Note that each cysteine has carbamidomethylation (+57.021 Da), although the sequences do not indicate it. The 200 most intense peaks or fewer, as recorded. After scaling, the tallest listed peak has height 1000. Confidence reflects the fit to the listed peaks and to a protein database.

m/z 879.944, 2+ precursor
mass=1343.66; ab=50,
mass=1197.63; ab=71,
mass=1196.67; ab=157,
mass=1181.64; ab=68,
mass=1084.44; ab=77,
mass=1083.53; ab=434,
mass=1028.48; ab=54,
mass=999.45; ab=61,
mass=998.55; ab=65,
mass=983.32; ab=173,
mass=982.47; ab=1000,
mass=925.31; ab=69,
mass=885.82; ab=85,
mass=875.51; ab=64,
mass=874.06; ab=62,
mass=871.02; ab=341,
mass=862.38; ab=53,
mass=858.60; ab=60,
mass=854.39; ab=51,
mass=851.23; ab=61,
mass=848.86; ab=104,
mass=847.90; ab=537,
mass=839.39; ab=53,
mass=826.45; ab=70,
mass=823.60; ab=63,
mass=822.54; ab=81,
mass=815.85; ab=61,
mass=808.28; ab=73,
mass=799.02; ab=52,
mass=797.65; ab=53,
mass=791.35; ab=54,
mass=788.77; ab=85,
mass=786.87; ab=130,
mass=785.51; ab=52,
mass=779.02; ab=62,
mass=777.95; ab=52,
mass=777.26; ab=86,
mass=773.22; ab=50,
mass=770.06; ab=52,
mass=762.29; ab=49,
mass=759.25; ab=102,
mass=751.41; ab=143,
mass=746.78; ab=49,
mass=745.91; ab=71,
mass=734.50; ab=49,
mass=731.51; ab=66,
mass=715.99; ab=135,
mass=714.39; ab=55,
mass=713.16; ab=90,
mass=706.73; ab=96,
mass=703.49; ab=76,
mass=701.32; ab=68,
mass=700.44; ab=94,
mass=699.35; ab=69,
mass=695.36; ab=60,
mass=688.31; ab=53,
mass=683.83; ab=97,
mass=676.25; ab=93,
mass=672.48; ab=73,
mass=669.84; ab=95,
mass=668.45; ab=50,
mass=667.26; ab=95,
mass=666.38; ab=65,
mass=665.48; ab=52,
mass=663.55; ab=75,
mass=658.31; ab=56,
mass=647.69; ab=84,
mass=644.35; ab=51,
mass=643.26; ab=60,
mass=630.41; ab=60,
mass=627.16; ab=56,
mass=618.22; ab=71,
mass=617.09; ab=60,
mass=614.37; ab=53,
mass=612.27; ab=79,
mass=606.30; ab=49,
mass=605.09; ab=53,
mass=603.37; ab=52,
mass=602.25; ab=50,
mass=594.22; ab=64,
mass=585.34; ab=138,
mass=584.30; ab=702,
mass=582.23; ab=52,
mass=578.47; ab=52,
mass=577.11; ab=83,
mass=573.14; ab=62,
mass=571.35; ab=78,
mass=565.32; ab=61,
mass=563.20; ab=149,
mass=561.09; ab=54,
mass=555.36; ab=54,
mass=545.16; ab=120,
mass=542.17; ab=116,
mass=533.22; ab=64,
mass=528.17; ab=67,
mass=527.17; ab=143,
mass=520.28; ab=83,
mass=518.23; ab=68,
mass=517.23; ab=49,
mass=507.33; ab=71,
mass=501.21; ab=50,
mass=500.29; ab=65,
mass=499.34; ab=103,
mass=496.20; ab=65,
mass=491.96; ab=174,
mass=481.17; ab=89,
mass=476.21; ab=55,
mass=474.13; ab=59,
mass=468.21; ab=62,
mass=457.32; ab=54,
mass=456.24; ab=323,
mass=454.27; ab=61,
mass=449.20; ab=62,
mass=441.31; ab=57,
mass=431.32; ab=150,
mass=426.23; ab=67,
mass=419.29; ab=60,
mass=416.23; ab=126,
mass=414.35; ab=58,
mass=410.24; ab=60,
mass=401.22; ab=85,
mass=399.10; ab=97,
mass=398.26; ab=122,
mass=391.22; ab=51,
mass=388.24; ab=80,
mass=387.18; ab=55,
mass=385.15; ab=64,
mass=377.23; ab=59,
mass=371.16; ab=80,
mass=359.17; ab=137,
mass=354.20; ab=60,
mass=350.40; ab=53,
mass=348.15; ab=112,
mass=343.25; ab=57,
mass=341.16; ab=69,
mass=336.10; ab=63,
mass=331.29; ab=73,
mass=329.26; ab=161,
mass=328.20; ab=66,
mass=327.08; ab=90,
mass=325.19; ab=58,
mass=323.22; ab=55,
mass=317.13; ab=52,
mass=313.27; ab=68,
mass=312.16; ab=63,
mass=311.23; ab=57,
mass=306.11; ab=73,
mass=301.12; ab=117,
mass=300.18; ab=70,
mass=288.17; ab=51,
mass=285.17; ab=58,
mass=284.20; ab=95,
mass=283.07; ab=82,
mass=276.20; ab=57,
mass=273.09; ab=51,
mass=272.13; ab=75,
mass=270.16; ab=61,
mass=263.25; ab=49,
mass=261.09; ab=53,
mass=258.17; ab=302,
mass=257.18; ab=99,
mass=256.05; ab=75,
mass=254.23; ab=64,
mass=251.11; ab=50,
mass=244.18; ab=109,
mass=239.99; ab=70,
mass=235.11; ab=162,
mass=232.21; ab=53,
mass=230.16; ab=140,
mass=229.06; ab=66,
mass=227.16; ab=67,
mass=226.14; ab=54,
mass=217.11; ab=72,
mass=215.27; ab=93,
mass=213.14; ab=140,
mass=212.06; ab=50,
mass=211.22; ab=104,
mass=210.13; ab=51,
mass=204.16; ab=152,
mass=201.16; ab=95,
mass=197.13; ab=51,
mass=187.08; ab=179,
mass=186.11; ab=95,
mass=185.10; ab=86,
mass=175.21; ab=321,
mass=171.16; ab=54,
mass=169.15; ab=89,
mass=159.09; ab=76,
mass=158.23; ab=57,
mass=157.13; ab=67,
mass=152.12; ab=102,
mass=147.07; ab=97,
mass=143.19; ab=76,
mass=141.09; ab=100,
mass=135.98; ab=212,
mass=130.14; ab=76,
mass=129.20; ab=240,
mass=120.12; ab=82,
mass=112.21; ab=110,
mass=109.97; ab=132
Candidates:
1) N[+0.9840]AAASM[+15.9949]ITPWDKPAIR, probability 0.99
Chemical formula: C77H123N21O24S
Theoretical neutral mass: 1757.8771 Da
Bond coverage: 14 of 15
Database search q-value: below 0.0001
Protein: Putative major capsid protein (SPN3US_0075, G5DEG8)
Protein positions: 514-529
Precursor neutral mass: 1757.873 Da
Residues whose order the peaks leave open: P9-W10
Fragment assignments: 169.15 = b2-H2O | 175.21 = y1 | 187.08 = b2 | 230.16 = a3 | 239.99 = b3-H2O | 258.17 = b3 | 288.17 = y2 | 301.12 = a4 | 312.16 = b4-NH3 | 329.26 = b4 | 359.17 = y3 | 388.24 = a5 | 398.26 = b5-H2O | 416.23 = b5 | 456.24 = y4 | 457.32 = y4 isotope | 491.96 = y8^2+ | 545.16 = b6-H2O | 563.20 = b6 | 584.30 = y5 | 585.34 = y5 isotope | 658.31 = b7-H2O | 676.25 = b7 | 699.35 = y6 | 715.99 = y12^2+ | 751.41 = y13^2+ | 759.25 = b8-H2O | 777.26 = b8 | 786.87 = y14^2+ | 822.54 = y15^2+ | 871.02 = precursor-H2O^2+ | 982.47 = y8 | 983.32 = y8 isotope | 1083.53 = y9 | 1084.44 = y9 isotope | 1196.67 = y10 | 1197.63 = y10 isotope | 1343.66 = y11

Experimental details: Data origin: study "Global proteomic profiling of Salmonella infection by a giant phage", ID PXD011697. This sample is of Salmonella phage SPN3US origin. The digest was prepared with trypsin. Instrument: Orbitrap Fusion Lumos. Expect fragment mass errors of up to 0.5 m/z.